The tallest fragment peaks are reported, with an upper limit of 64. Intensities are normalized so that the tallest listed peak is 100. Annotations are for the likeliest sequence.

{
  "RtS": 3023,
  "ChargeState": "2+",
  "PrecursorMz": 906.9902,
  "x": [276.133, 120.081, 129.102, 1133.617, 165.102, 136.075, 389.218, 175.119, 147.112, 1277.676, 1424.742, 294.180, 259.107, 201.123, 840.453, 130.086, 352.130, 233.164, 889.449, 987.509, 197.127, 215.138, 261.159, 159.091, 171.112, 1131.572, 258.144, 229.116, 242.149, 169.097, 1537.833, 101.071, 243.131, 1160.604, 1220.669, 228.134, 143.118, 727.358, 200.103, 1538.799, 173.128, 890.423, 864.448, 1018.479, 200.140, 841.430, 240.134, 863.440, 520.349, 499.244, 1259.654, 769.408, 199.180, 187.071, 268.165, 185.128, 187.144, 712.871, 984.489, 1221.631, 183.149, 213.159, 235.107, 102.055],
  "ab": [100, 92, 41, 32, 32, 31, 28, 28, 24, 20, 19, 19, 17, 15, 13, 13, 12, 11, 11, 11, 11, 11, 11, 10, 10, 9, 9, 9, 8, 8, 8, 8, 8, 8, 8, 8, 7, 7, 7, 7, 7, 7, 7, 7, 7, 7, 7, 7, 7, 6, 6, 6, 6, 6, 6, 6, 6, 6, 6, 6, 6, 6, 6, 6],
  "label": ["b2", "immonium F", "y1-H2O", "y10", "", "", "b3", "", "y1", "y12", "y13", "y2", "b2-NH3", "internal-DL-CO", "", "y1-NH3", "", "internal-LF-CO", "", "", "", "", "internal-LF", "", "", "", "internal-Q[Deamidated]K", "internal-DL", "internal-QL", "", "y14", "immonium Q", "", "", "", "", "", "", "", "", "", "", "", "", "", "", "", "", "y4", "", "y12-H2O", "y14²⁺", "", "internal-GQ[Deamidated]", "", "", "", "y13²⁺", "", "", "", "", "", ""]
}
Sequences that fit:
  FQLFGSPSGQ[Deamidated]KDLLFK (probable, 85%)
Precursor error: +11.1 ppm
Intensity explained: 58%
Organism: Homo sapiens
Observed mass: 1811.966 Da

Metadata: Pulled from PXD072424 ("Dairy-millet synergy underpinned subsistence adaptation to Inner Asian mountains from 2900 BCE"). Sample from Homo sapiens. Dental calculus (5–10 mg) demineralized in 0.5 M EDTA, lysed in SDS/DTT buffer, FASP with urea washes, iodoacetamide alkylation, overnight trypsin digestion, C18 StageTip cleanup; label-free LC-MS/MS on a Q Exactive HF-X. Conditions of this sample: material: dental calculus; extract: EDTA demineralization, FASP tryptic digest. Enzymatic digestion was performed using trypsin.